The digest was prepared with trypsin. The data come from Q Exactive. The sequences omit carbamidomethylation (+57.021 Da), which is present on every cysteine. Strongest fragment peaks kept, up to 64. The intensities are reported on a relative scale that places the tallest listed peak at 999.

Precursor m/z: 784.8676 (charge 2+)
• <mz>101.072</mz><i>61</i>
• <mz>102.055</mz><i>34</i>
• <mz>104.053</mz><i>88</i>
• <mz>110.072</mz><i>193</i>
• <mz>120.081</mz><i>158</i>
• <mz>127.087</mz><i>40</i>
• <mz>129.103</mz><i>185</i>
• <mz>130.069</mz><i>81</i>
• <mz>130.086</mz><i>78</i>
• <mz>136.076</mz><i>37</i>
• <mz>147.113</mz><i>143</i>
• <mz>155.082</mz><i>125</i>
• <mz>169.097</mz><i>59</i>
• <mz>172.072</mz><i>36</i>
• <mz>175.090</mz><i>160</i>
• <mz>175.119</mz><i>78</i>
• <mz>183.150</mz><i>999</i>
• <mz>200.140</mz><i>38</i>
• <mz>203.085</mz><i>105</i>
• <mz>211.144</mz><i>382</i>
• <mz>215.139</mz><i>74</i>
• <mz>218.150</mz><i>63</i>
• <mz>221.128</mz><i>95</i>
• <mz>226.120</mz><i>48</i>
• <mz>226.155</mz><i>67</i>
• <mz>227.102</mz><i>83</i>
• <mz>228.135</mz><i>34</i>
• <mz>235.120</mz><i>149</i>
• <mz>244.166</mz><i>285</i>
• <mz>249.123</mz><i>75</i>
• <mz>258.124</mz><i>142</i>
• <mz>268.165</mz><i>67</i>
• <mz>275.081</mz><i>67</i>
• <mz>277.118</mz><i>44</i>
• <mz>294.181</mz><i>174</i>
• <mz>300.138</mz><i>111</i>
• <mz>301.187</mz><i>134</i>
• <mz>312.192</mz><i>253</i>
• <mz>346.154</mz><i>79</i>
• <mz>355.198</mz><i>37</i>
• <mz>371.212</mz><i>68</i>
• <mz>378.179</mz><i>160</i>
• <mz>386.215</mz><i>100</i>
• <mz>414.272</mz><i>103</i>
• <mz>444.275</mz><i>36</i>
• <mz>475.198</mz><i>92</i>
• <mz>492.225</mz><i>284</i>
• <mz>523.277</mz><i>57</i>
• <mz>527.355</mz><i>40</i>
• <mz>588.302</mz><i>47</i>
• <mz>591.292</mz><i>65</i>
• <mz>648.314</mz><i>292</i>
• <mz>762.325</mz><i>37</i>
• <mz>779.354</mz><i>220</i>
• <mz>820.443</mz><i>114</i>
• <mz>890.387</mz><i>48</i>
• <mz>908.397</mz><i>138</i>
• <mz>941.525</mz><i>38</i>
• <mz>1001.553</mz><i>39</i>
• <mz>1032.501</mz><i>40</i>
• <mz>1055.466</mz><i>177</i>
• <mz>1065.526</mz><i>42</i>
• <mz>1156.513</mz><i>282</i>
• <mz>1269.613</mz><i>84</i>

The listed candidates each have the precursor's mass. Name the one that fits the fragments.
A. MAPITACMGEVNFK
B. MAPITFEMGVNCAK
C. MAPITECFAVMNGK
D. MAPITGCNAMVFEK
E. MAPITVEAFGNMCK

Option B.

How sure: near certain, 99%
Peak labels:
ion	m/z
y1	147.113
y2	218.150
y3	378.179
y4	492.225
y5	591.292
y6	648.314
y7	779.354
y8	908.397
y9	1055.466
y10	1156.513
b2	203.085
b3	300.138
y1-H2O	129.103
y1-NH3	130.086
y2-H2O	200.140
y4-NH3	475.198
y7-NH3	762.325
y8-H2O	890.387
a2	175.090
internal-PIT-H2O	294.181
internal-PIT	312.192
internal-PITFE	588.302
imm(E)	102.055
imm(M)	104.053
imm(F)	120.081